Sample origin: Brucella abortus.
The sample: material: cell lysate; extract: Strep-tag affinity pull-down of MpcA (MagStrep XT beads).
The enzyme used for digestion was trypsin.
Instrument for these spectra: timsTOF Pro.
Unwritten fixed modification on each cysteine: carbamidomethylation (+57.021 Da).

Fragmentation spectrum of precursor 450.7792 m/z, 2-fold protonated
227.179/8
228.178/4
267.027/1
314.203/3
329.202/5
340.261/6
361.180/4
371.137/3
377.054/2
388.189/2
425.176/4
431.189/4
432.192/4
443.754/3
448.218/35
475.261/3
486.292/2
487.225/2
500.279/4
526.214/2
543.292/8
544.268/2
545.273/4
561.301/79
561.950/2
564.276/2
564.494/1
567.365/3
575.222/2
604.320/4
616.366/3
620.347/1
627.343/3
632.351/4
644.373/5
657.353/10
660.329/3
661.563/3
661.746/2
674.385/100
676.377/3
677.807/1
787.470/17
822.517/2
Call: LILLSEGR
How sure: near certain, 99%
Precursor mass error: -0.2 ppm
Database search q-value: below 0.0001
Protein: Adenosylhomocysteinase (ahcY, Q57AG3)
Position in protein: 370-377
Species: Brucella abortus
Observed mass: 899.544 Da
Order not fixed by the main ion series: E6-R8
Interpreted peaks: 674.385 = y6+; 561.301 = y5+; 448.218 = y4+; 787.470 = y7+; 657.353 = y6-NH3+; 227.179 = b2+; 543.292 = y5-H2O+; 340.261 = b3+; 361.180 = y3+; 431.189 = y4-NH3+